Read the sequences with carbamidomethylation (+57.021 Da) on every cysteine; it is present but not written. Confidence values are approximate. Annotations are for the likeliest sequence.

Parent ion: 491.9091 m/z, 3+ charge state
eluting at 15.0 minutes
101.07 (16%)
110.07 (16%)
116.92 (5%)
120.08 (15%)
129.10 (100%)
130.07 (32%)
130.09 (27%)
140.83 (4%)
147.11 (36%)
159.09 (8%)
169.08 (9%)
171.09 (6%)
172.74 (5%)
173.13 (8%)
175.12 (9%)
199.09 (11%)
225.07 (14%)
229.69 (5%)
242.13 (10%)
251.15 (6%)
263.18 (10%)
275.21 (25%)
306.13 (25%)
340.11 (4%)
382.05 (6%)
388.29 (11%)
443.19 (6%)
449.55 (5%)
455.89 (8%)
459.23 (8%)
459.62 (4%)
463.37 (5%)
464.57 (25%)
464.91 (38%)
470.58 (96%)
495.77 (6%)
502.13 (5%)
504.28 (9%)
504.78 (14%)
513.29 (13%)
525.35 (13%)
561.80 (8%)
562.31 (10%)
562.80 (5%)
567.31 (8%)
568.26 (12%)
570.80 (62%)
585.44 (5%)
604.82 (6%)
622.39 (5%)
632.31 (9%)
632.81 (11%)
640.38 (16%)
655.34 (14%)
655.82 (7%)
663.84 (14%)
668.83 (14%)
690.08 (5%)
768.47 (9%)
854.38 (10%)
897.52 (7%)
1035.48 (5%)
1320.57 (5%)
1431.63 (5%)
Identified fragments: 147.11 [y1]; 275.21 [y2]; 388.29 [y3]; 525.35 [y4]; 263.18 [y4 2+]; 640.38 [y5]; 768.47 [y6]; 897.52 [y7]; 513.29 [y8 2+]; 570.80 [y9 2+]; 663.84 [y10 2+]; 129.10 [y1-H2O]; 130.09 [y1-NH3]; 504.28 [y8-H2O 2+]; 504.78 [y8-NH3 2+]; 561.80 [y9-H2O 2+]; 655.34 [y10-NH3 2+]; 306.13 [a2]; 470.58 [parent-CH4SO 3+]; 101.07 [imm(Q)]; 110.07 [imm(H)]; 159.09 [imm(W)]; 562.31 [y9-H2O 2+ isotope]
Proposed peptide: M(ox)WDQEKDHLKK - 0.99
Modified residues: oxidation on M1 | Formula: C64H100N18O20S | Calculated monoisotopic mass: 1472.7082 Da | Mass error: -1.8 ppm | Share of listed intensity explained: 60% | Stretches of unproven order: none

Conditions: This one is from Homo sapiens. Digest: trypsin. The method of fragmentation was HCD.